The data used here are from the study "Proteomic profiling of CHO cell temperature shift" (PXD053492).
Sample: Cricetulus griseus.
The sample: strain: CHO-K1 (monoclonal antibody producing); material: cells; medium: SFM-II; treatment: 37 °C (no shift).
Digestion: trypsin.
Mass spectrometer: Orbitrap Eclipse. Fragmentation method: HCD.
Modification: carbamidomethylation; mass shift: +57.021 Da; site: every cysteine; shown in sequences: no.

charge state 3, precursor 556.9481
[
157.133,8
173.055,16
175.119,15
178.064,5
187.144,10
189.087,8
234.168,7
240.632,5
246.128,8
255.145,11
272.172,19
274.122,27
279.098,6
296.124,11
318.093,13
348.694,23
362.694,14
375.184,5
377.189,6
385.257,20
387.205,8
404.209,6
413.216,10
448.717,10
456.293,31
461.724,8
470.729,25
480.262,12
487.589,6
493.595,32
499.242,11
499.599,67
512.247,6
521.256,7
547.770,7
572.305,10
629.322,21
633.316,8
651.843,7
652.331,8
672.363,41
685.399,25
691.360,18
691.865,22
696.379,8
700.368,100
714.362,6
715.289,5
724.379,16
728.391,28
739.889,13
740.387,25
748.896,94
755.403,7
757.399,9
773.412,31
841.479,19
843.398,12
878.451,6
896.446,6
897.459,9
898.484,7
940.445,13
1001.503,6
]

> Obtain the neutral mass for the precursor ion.
1667.822 Da. Working: subtract the proton mass 1.00728 from the m/z, then multiply by 3.

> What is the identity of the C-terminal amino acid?
R, that is, arginine.

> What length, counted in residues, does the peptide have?
Length: 15 residues.

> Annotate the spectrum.
175.119 [y1], 272.172 [y2], 385.257 [y3], 456.293 [y4], 672.363 [y6], 773.412 [y7], 387.205 [y7²⁺], 651.843 [y11²⁺], 700.368 [y12²⁺], 748.896 [y13²⁺], 499.599 [y13³⁺], 173.055 [b2], 375.184 [b7²⁺], 448.717 [b8²⁺], 499.242 [b9²⁺], 255.145 [y2-NH3], 755.403 [y7-H2O], 691.360 [y12-H2O²⁺], 691.865 [y12-NH3²⁺], 739.889 [y13-H2O²⁺], 740.387 [y13-NH3²⁺], 724.379 [internal PPREPF]

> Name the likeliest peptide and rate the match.
GDPPREPFTDTALPR
Probability: 0.99